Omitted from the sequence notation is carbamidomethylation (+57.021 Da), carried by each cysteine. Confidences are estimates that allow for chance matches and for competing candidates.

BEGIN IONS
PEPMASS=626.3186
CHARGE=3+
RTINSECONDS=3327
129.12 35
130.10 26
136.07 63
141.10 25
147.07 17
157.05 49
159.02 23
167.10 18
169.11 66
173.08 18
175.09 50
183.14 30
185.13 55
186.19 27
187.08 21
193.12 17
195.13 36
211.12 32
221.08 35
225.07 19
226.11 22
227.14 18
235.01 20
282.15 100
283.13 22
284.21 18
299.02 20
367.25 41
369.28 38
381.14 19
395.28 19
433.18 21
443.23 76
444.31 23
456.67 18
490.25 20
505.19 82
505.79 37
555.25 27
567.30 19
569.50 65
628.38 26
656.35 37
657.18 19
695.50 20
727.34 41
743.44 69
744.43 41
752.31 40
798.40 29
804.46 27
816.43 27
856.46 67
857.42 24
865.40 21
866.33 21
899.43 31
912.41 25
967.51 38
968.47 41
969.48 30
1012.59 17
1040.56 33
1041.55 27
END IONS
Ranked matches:
  GHWTAAQLLTAATADGHR 99%
Formula: C81H125N27O25
Precursor mass error: -0.0 ppm
Intensity explained: 25%
Bonds covered: 11 of 17
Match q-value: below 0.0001
Protein's organism: Mycolicibacterium smegmatis
Peak assignments: 175.09: y1 +R, 369.28: y3 +GH, 185.13: y3²⁺, 555.25: y5 +AD, 656.35: y6 +T, 727.34: y7 +A, 798.40: y8 +A, 899.43: y9 +T, 1012.59: y10 +L, 195.13: b2 +GH, 381.14: b3 +W, 752.31: b7, 865.40: b8 +L, 433.18: b8²⁺, 490.25: b9²⁺ +L, 167.10: a2, 159.02: immonium W, 657.18: y6 M+1

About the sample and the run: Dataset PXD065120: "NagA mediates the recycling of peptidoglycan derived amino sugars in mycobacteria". Source species: Mycolicibacterium smegmatis. The sample: material: whole cells; medium: Middlebrook 7H9; time: mid-exponential phase (OD600 0.8); genotype: nagA deletion mutant. The protein sample was treated with trypsin for digestion. What were the spectra measured on? Orbitrap Fusion. Fragments were measured at unit resolution, so match them within 0.5 m/z.